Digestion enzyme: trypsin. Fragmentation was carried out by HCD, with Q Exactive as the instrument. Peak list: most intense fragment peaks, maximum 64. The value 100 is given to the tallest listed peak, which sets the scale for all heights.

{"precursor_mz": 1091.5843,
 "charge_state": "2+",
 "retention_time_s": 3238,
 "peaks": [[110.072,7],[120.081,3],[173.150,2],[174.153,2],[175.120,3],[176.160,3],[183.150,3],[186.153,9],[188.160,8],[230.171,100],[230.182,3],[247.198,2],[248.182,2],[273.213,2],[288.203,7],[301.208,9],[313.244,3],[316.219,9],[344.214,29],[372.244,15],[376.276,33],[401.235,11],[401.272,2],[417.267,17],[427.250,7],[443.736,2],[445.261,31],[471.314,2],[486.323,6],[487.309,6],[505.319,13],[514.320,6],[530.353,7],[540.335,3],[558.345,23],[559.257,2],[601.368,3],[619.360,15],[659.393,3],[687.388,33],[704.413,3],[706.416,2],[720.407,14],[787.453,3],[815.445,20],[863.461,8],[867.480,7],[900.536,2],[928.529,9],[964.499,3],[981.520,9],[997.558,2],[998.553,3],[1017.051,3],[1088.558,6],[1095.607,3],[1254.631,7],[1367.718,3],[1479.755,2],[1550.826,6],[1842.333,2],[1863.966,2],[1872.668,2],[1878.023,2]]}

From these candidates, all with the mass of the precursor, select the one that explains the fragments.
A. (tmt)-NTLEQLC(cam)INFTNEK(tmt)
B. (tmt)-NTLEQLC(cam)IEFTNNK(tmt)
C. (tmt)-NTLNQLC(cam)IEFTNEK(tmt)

Option A. Matches among the b and y ions: 15 for A, 11 for B and 8 for C.

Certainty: almost certain, 99%
Labelled peaks: 376.28 is y1 | 505.32 is y2 | 619.36 is y3 | 720.41 is y4 | 867.48 is y5 | 981.52 is y6 | 1254.63 is y8 | 1367.72 is y9 | 344.21 is b1 | 445.26 is b2 | 558.35 is b3 | 687.39 is b4 | 815.45 is b5 | 928.53 is b6 | 1088.56 is b7 | 487.31 is y2-H2O | 964.50 is y6-NH3 | 427.25 is b2-H2O | 540.34 is b3-H2O | 316.22 is a1 | 417.27 is a2 | 530.35 is a3 | 659.39 is a4 | 787.45 is a5 | 900.54 is a6 | 120.08 is imm. F | 230.17 is cleaved tag